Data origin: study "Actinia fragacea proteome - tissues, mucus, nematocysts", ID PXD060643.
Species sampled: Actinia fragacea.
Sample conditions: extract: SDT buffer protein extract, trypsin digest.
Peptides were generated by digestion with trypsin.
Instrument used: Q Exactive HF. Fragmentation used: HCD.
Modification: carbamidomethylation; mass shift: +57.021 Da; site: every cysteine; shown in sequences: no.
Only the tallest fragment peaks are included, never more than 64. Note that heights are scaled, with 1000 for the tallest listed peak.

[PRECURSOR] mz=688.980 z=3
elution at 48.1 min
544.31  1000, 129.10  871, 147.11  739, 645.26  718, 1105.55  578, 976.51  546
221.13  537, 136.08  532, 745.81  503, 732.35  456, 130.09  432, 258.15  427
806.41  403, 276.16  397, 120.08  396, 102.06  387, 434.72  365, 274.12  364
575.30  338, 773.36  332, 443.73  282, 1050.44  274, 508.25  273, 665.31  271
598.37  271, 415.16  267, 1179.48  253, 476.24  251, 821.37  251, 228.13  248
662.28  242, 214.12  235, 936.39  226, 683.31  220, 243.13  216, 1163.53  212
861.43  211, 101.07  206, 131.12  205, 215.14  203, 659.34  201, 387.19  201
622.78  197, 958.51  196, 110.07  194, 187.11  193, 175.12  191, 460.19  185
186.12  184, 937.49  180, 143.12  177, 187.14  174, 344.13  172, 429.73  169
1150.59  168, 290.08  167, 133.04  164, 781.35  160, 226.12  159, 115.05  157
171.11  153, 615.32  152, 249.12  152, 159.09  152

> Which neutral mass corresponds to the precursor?
Multiplying (m/z − 1.00728) by 3 gives a neutral mass of 2063.918 Da.

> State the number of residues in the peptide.
17 residues in total.

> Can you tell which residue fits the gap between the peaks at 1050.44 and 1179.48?
Gap of 129.04 observed, consistent with residue mass 129.04 for glutamate (E).

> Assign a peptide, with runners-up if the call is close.
* (pyro)-QRDFDKLENDMDVAEEK | 99%

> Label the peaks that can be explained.
y1 at 147.11 | y2 at 276.16 | y4 at 476.24 | y5 at 575.30 | y7 at 821.37 | y8 at 936.39 | y9 at 1050.44 | y10 at 1179.48 | b5 at 645.26 | b6 at 773.36 | b7(2+) at 443.73 | b8(2+) at 508.25 | b10(2+) at 622.78 | b12(2+) at 745.81 | y1-18 at 129.10 | y1-17 at 130.09 | y2-18 at 258.15 | y3-18 at 387.19 | y8-17(2+) at 460.19 | b7-18(2+) at 434.72 | precursor-17(3+) at 683.31 | imm Q at 101.07 | imm E at 102.06 | imm F at 120.08

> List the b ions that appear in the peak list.
b5, b6, b7, b8, b10 and b12.

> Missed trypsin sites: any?
The number of missed sites is 2: after R2 and K6.

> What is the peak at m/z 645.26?
At m/z 645.26 the ion is b5, which denotes the first 5 residues (QRDFD), charge 1+.

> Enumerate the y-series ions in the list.
y1, y2, y4, y5, y7, y8, y9 and y10.